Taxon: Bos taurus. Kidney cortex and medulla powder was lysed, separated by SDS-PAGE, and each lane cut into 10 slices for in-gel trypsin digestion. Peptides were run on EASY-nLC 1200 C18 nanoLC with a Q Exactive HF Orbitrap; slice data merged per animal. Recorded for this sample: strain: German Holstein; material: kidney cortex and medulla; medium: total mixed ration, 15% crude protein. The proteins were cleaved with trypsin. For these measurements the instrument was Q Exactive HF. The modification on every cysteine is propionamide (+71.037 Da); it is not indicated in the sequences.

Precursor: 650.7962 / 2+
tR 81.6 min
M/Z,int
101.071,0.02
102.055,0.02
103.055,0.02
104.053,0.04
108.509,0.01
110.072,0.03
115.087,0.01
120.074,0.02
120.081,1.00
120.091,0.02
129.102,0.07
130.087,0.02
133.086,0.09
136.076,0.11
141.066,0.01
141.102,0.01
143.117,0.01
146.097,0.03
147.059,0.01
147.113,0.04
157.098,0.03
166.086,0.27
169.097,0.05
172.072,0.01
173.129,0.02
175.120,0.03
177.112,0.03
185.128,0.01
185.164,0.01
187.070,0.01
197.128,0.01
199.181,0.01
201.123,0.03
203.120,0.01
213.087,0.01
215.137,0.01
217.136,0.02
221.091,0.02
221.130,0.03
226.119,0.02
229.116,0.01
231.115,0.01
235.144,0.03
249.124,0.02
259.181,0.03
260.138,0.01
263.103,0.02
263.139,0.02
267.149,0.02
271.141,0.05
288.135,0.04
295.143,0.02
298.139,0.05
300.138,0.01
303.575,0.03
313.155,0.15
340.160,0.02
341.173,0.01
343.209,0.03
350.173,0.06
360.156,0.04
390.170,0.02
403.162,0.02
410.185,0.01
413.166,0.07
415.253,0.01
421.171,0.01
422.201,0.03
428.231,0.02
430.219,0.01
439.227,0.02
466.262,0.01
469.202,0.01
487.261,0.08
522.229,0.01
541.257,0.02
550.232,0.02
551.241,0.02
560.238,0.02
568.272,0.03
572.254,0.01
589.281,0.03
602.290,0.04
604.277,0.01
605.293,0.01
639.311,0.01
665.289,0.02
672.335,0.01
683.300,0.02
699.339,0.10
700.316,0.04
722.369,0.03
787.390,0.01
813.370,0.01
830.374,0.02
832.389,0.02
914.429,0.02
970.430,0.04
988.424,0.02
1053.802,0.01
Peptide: VGNPAEDFGTFF - very high, 99%
Modified residues: none
Formula: C61H81N13O19
Calculated mass: 1299.5772 Da
Matched intensity: 55%
Backbone bonds with an ion: 8 of 11
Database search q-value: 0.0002
Peptide ends: one end was not made by the enzyme
Residues the ladder does not order: V1-G2, P4-A5, G9-T10
Assignments: 166.086 (y1) | 313.155 (y2) | 157.098 (b2) | 271.141 (b3) | 439.227 (b5) | 568.272 (b6) | 683.300 (b7) | 830.374 (b8) | 295.143 (y2-H2O) | 422.201 (b5-NH3) | 551.241 (b6-NH3) | 665.289 (b7-H2O) | 970.430 (b10-H2O) | 129.102 (a2) | 141.102 (PA-CO internal) | 169.097 (PA internal) | 172.072 (GN internal) | 221.130 (TF-CO internal) | 231.115 (TF-H2O internal) | 249.124 (TF internal) | 263.103 (DF internal) | 298.139 (PAE internal) | 340.160 (GNPA internal) | 413.166 (PAED internal) | 421.171 (DFGT internal) | 560.238 (PAEDF internal) | 102.055 (imm(E)) | 120.081 (imm(F))